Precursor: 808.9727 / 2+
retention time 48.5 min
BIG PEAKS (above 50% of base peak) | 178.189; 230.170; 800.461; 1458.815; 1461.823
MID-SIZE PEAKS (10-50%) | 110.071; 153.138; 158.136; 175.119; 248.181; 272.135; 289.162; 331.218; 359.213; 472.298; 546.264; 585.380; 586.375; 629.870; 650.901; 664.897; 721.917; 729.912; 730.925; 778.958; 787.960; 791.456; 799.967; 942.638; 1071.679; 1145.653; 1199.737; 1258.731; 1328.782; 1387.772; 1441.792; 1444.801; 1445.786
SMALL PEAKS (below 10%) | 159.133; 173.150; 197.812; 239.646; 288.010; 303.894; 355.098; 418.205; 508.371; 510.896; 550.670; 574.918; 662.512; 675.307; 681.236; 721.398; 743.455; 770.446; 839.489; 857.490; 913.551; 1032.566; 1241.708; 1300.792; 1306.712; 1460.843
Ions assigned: 175.119 = y1 | 289.162 = y2 | 418.205 = y3 | 546.264 = y4 | 675.307 = y5 | 1032.566 = y6 | 1145.653 = y7 | 1258.731 = y8 | 629.870 = y8^2 | 359.213 = b1 | 472.298 = b2 | 585.380 = b3 | 942.638 = b4 | 1071.679 = b5 | 1199.737 = b6 | 1328.782 = b7 | 664.897 = b7^2 | 721.917 = b8^2 | 272.135 = y2-NH3 | 1241.708 = y8-NH3 | 331.218 = a1 | 1300.792 = a7 | 799.967 = p-H2O^2 | 800.461 = p-NH3^2 | 230.170 = intact tag
Top hit: [TMT6plex]-EILK[TMT6plex]EQENR
Posterior probability: 0.99
Also possible: none
Precursor error: +0.6 ppm
Matched intensity: 48%
Organism: Homo sapiens
Precursor neutral mass: 1615.931 Da

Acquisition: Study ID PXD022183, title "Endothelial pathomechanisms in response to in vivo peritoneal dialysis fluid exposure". Source organism: Homo sapiens. The study examines how exposure to conventional glucose-based peritoneal dialysis fluid changes the proteome of peritoneal vascular endothelium. Omental arterioles were micro-dissected from biopsies of children on peritoneal dialysis and of age-matched controls with normal renal function, then compared by TMT multiplexed proteomics; a parallel in vitro endothelial cell model tested dialysis fluid with and without alanyl-glutamine. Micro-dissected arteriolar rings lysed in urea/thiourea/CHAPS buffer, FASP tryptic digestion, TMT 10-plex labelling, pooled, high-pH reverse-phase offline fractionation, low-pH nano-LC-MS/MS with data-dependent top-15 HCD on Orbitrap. Peptides were generated by digestion with trypsin. Acquired on Q Exactive with HCD.